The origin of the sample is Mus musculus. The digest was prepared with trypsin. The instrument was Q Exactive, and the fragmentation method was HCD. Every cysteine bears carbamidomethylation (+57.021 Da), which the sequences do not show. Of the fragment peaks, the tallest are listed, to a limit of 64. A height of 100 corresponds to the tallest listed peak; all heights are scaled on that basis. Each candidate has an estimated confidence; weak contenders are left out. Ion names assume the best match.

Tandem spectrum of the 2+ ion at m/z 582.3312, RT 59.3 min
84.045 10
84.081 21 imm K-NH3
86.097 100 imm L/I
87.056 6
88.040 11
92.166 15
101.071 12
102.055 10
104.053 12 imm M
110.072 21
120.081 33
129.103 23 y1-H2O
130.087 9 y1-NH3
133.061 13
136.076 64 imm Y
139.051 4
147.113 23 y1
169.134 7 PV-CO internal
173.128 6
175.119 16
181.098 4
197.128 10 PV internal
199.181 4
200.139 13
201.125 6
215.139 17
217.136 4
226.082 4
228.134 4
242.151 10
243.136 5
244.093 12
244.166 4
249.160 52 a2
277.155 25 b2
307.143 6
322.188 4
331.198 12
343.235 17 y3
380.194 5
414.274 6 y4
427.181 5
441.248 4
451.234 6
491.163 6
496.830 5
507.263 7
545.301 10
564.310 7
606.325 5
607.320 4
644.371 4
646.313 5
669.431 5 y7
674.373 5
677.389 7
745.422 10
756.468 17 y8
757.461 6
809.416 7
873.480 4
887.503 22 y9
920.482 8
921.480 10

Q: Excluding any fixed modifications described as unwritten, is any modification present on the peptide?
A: None to report.

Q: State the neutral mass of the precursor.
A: Mass (neutral) 1162.648 Da, computed as (m/z − 1.00728) × 2.

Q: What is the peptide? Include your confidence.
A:
- YLMSGVVAPVK (99%)

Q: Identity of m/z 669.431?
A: m/z 669.431 is identified as y7, representing the last 7 residues (GVVAPVK), charge 1+.

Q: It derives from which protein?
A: Non-lysosomal glucosylceramidase (Gba2, Q69ZF3), residues 567 to 577.